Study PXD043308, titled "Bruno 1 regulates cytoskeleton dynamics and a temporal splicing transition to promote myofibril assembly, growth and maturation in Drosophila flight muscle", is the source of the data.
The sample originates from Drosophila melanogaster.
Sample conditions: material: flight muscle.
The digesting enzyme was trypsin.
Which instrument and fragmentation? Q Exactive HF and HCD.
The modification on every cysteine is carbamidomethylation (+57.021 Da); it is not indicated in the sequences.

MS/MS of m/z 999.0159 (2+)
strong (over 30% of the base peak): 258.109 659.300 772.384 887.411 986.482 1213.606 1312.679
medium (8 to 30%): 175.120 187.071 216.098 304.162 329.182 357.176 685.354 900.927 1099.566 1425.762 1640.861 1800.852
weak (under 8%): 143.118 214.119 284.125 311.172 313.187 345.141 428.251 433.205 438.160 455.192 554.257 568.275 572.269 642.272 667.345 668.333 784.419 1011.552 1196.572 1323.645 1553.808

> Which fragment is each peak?
- 175.120: y1
- 187.071: b2
- 214.119: int. VN
- 216.098: int. SQ
- 258.109: b3
- 304.162: y2
- 329.182: a4
- 357.176: b4
- 428.251: int. VSQI
- 433.205: y3
- 554.257: b6-H2O
- 572.269: b6
- 642.272: y5-NH3
- 659.300: y5
- 667.345: b7-H2O
- 668.333: b7-NH3
- 685.354: b7
- 772.384: y6
- 784.419: b8
- 887.411: y7
- 986.482: y8
- 1011.552: b10
- 1099.566: y9
- 1196.572: y10-NH3
- 1213.606: y10
- 1312.679: y11
- 1425.762: y12
- 1553.808: y13
- 1640.861: y14

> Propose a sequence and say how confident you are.
GEAVSQIVNLVDIPEEER (99%)